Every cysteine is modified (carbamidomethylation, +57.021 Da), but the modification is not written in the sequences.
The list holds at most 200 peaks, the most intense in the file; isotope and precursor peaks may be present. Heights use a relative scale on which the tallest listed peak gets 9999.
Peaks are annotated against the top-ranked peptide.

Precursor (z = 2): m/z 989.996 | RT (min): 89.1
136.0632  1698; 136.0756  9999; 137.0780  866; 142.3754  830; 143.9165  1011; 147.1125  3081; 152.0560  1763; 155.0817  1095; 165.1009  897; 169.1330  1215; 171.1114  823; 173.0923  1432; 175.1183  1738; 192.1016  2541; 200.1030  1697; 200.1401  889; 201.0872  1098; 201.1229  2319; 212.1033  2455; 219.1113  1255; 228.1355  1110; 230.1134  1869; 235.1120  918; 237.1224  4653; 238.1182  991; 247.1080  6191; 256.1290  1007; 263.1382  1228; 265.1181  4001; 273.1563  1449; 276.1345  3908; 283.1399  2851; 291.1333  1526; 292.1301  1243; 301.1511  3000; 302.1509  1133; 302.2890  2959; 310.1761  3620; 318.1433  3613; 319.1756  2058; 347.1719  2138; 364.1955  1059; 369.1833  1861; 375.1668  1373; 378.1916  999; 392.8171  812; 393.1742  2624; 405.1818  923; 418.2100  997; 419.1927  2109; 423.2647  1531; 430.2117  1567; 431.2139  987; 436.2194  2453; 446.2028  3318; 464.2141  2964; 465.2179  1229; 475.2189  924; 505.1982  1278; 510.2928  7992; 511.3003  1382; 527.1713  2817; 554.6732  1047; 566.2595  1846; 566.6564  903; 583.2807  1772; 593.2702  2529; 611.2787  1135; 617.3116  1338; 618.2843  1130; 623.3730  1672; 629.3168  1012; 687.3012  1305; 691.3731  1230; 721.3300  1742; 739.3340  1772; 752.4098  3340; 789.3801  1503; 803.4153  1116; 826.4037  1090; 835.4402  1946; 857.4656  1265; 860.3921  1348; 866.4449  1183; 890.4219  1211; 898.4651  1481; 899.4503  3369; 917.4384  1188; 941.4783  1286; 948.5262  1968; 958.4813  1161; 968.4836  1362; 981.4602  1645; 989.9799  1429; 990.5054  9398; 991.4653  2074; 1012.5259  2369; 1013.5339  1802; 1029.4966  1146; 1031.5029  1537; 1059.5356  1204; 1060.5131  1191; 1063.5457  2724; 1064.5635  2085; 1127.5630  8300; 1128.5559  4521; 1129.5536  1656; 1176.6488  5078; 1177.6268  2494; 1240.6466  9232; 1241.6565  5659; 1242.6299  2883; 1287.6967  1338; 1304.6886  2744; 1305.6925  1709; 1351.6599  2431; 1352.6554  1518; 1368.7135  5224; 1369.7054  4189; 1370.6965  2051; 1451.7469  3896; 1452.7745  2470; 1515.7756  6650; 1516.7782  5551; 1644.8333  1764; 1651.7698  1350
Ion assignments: imm. Y at 136.08, imm. Y 13C at 137.08, y1 at 147.11, int TA-18 at 155.08, int TA at 173.09, int AGA at 200.10, int IS at 201.12, int TAG-18 at 212.10, int AF at 219.11, int TAG at 230.11, a2 at 237.12, b2-18 at 247.11, b2 at 265.12, int FQ at 276.13, int TAGA at 301.15, y2 at 310.18, b3-18 at 318.14, int AFQ at 347.17, b4-18 at 375.17, b4 at 393.17, y3 at 423.26, a5 at 436.22, b5-18 at 446.20, b5 at 464.21, b5 13C at 465.22, int DLM[Oxidation]E at 505.20, y4 at 510.29, y4 13C at 511.30, b6-18 at 593.27, b6 at 611.28, y5 at 623.37, b7-18 at 721.33, b7 at 739.33, y6 at 752.41, y7 at 899.45, y8 at 1012.53, y8 13C at 1013.53, y9 at 1127.56, y10-64 at 1176.65, y10 at 1240.65, y10 13C at 1241.66, y11-17 at 1351.66, y11-17 13C at 1352.66, y11 at 1368.71, y11 13C at 1369.71, y12 at 1515.78, y12 13C at 1516.78, b15-18 at 1651.77
Candidate peptides:
#1 YTAGAFQLDLM[Oxidation]EISLYK - confident
PTMs: oxidation on M11
Chemical formula: C91H139N19O28S
Theoretical neutral mass: 1977.9758 Da
Explained intensity: 55%
Protein: NADH:ubiquinone oxidoreductase complex I (Esi_0013_0187, D8LEE1)
Location: 394-410
Organism: Ectocarpus siliculosus

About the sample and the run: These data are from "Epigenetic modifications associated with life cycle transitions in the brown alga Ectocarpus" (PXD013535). Organism of origin: Ectocarpus siliculosus. Conditions of this sample: strain: Ec32; material: histones from isolated nuclei; extract: acid-extracted histones, SDS-PAGE gel band, protease digest. Digestion: trypsin. Note that the data were acquired on Q Exactive HF-X with HCD fragmentation.